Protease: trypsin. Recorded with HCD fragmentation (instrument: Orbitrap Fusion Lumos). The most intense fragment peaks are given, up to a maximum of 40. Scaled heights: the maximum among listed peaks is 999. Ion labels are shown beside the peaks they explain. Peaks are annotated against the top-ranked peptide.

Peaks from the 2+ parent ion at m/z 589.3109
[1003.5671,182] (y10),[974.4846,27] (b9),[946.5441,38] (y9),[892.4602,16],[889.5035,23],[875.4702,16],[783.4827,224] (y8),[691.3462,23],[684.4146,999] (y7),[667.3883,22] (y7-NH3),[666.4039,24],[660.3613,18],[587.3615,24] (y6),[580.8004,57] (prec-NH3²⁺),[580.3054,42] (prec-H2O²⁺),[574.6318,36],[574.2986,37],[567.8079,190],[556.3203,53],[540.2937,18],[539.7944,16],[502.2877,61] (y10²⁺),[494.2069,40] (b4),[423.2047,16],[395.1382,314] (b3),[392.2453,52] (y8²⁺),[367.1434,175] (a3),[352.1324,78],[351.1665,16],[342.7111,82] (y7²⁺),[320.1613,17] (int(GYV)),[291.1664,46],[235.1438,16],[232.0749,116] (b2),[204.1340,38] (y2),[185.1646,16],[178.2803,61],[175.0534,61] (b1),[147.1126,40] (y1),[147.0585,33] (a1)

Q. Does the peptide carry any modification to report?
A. Yes; carbamylation on the N-terminus.

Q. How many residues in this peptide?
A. It contains 11 residues.

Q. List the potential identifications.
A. (carb)-MGYVPGRGLGK 90%

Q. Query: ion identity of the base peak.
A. Ion: y7. m/z: 684.4146. Corresponds to the last 7 residues (PGRGLGK), charge 1+.

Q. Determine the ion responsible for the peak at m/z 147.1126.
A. The peak at m/z 147.1126 is assigned to y1, which represents the last residue (K), charge 1+.

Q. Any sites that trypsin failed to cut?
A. Number missed: 1, directly after R7.

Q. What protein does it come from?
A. Tuftelin-interacting protein 11 (TFIP11, Q9UBB9, Homo sapiens), residues 160 to 170 (not unique: other genes encoding it, 1).